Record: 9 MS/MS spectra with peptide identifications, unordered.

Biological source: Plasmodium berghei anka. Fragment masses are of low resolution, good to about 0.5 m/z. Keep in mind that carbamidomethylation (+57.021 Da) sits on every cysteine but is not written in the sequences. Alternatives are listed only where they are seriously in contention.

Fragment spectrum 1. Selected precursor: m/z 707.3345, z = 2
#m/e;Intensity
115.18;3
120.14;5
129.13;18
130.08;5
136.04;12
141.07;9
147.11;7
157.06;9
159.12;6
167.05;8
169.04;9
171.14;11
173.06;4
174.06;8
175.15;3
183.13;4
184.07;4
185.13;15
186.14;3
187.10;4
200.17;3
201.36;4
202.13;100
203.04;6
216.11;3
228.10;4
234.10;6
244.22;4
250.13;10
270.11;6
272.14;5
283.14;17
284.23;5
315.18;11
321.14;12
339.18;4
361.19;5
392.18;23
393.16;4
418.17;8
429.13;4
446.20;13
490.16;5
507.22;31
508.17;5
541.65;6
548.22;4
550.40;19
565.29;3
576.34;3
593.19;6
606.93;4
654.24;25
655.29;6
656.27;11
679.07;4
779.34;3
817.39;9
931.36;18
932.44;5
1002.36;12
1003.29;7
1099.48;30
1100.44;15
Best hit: SNLPANYFN[Deamidated]ASSK (99%)
Fragment matches:
ion	m/z
immonium F	120.14
y1-H2O	129.13
immonium Y	136.04
y1	147.11
a2	174.06
b2-H2O	184.07
b2-NH3	185.13
b2	202.13
y2-H2O	216.11
y2	234.10
b3	315.18
y3	321.14
y4	392.18
y4 iso1	393.16
y5-NH3	490.16
y5	507.22
y5 iso1	508.17
y10++	550.40
y11++	606.93
y6	654.24
y6 iso1	655.29
y7	817.39
y8	931.36
y8 iso1	932.44
y9	1002.36
y9 iso1	1003.29
y10	1099.48
y10 iso1	1100.44

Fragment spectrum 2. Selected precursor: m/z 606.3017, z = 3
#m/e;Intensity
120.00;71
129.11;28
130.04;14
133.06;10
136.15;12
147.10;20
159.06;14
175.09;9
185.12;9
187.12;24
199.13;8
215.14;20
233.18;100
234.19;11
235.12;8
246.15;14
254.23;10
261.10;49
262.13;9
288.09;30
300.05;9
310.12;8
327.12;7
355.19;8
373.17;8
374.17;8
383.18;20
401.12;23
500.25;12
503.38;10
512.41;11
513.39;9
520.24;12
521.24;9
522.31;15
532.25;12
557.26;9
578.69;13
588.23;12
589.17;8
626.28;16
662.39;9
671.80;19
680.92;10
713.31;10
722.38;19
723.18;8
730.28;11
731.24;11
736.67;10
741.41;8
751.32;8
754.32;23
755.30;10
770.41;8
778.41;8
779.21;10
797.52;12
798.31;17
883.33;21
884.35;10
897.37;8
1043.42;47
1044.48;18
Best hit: IFLTGEICEQNEHVK (99%)
Fragment matches:
ion	m/z
immonium F	120.00
y1	147.10
a2	233.18
y2	246.15
b2	261.10
y3	383.18
y8++	522.31
b5 or b9++	532.25
y9++	578.69
y5	626.28
y11++	671.80
y12++	722.38
y6	754.32
y6 iso1	755.30
y7	883.33
y7 iso1	884.35
y8	1043.42
y8 iso1	1044.48

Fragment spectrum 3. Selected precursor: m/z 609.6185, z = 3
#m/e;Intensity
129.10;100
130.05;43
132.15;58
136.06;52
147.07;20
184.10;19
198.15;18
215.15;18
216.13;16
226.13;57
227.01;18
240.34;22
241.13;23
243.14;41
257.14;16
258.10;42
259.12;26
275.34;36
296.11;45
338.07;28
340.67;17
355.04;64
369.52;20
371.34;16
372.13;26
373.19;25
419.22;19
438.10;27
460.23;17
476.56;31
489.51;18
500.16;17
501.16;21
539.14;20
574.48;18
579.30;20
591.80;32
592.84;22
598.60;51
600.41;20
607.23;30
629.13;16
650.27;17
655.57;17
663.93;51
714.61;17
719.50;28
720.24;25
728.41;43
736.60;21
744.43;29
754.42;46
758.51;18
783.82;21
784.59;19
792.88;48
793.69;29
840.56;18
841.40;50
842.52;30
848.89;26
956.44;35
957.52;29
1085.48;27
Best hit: NQEEIKEN[Deamidated]SSQTYQK (99%)
Fragment matches:
ion	m/z
y1-H2O	129.10
immonium Y	136.06
y1	147.07
a2	215.15
b2-NH3	226.13
b2	243.14
y2-H2O	257.14
y2	275.34
b3	372.13
b4	501.16
y10++	607.23
y11++	663.93
y12-H2O++	719.50
y12++	728.41
y6	754.42
y13++	792.88
y7	841.40
y7 iso1	842.52
y8	956.44
y9	1085.48

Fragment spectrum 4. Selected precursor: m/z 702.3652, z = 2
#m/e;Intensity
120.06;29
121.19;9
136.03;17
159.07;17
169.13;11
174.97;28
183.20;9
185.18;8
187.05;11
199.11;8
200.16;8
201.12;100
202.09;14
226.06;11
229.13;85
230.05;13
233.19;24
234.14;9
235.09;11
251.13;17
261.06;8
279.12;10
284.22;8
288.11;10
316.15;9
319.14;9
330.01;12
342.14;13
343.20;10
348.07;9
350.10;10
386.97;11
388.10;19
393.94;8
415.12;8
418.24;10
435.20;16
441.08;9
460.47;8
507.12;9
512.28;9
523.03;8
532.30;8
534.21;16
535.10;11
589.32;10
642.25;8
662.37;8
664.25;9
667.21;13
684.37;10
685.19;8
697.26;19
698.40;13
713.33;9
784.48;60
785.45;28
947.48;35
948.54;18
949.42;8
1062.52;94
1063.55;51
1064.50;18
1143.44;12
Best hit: DLLN[Deamidated]YSYVFIR (99%)
Fragment matches:
ion	m/z
immonium F	120.06
immonium Y	136.03
y1	174.97
a2	201.12
b2	229.13
y2	288.11
b3	342.14
y3-NH3	418.24
y3	435.20
y4	534.21
y5	697.26
y6	784.48
y6 iso1	785.45
y7	947.48
y7 iso1	948.54
y8	1062.52
y8 iso1	1063.55

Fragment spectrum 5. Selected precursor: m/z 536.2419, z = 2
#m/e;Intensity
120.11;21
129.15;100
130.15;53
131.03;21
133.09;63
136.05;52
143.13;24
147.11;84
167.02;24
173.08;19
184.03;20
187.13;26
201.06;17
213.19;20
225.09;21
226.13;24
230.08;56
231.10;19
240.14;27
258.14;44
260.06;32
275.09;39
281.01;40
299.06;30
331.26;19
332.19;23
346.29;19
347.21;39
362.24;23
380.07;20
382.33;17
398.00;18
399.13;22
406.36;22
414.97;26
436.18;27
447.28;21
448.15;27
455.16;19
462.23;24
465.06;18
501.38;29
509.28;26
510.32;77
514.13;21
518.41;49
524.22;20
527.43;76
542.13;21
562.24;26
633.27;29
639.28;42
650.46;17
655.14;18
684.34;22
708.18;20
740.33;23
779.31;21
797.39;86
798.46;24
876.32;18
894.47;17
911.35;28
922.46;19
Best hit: CNGTEYSIK (99%)
Fragment matches:
ion	m/z
y1-H2O	129.15
a1	133.09
immonium Y	136.05
y1	147.11
b2-NH3	258.14
y2	260.06
b2	275.09
b3	332.19
y3	347.21
y4	510.32
parent-H2O++	527.43
b5	562.24
y5	639.28
b6-NH3	708.18
y6	740.33
y7	797.39
y7 iso1	798.46
y8	911.35

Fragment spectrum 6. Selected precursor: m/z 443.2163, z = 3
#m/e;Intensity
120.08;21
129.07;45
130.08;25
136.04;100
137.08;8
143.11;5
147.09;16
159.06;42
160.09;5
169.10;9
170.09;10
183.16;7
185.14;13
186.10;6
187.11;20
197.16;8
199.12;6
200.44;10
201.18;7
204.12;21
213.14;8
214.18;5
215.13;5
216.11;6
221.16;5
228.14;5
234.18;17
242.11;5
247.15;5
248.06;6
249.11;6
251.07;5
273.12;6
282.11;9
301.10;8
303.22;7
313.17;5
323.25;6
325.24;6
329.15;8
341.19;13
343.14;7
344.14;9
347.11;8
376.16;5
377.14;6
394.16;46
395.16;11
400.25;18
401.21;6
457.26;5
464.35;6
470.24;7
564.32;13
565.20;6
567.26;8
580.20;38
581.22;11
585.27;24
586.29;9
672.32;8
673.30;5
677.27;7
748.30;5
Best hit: KLVEDYWCSK (99%)
Fragment matches:
ion	m/z
y1-H2O	129.07
immonium Y	136.04
y1	147.09
immonium W	159.06
y2-H2O	216.11
y2	234.18
b2	242.11
b3-H2O	323.25
b3	341.19
y3-H2O	376.16
y3-NH3	377.14
y3	394.16
y3 iso1	395.16
b4	470.24
b5-H2O	567.26
y4	580.20
y4 iso1	581.22
b5	585.27
b5 iso1	586.29
b6	748.30

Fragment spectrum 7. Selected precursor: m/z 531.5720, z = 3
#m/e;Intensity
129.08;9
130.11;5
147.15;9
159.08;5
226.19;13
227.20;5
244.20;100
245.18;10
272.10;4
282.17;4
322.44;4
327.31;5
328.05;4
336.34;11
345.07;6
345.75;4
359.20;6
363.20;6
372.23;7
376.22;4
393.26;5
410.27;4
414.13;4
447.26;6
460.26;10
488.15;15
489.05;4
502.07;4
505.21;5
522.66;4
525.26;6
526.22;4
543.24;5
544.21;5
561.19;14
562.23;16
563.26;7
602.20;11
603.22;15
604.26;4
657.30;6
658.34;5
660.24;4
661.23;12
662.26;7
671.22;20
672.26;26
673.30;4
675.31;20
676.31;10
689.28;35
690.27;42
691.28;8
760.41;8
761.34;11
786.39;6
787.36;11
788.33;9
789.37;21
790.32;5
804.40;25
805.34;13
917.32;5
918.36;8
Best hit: DRSEN[Deamidated]SVENTTDPK (90%); or DRSENSVEN[Deamidated]TTDPK (5%)
Fragment matches, taking the likeliest candidate:
ion	m/z
y1-H2O	129.08
y1	147.15
y2-H2O	226.19
y2	244.20
b2	272.10
b6++	345.75
y4	460.26
b4	488.15
b4 iso1	489.05
y5-H2O	543.24
y5	561.19
b5	603.22
b5 iso1	604.26
y6-H2O	657.30
y12++	661.23
b6-H2O	672.26
y6	675.31
y6 iso1	676.31
b6	690.27
b6 iso1	691.28
y7-H2O	786.39
y7-NH3	787.36
b7	789.37
b7 iso1	790.32
y7	804.40
y7 iso1	805.34
b8	918.36

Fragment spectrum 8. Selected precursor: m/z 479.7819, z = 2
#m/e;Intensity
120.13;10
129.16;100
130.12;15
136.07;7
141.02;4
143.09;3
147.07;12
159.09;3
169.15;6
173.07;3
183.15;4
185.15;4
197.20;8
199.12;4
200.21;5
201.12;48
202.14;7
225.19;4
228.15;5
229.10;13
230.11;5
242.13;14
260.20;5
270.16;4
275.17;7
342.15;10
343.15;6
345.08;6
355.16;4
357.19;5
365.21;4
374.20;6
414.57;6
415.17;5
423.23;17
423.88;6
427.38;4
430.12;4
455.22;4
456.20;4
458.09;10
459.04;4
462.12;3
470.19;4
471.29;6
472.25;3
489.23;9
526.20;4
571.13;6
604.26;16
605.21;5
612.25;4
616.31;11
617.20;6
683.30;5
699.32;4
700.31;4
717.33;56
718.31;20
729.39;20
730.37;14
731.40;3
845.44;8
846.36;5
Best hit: IDIKN[Deamidated]NLK (95%)
Fragment matches:
ion	m/z
y1-H2O	129.16
y1	147.07
a2	201.12
b2	229.10
y2-H2O	242.13
y2	260.20
b3	342.15
y3-NH3	357.19
y3	374.20
y7++	423.23
b4	470.19
y4	489.23
b6	699.32
y6	730.37
y6 iso1	731.40
y7	845.44
y7 iso1	846.36

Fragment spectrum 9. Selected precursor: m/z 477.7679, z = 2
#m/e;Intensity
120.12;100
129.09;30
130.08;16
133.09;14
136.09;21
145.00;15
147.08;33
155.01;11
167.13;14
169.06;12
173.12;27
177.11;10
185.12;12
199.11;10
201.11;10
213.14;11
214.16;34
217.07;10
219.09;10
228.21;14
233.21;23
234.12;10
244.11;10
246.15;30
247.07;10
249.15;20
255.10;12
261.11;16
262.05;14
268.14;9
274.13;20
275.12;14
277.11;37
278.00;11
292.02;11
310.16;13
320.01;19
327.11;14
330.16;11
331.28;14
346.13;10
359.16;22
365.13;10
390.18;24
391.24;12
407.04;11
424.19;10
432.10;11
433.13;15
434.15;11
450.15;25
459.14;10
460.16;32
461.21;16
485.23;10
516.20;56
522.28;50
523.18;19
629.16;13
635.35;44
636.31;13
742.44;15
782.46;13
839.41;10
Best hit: N[Deamidated]GFIYLVK (99%)
Fragment matches:
ion	m/z
immonium F	120.12
y1-H2O	129.09
immonium Y	136.09
a2	145.00
y1	147.08
b2-H2O	155.01
b2	173.12
y2	246.15
a3	292.02
b3	320.01
y3	359.16
b4	433.13
y4	522.28
y4 iso1	523.18
y5	635.35
y5 iso1	636.31
y6	782.46
y7	839.41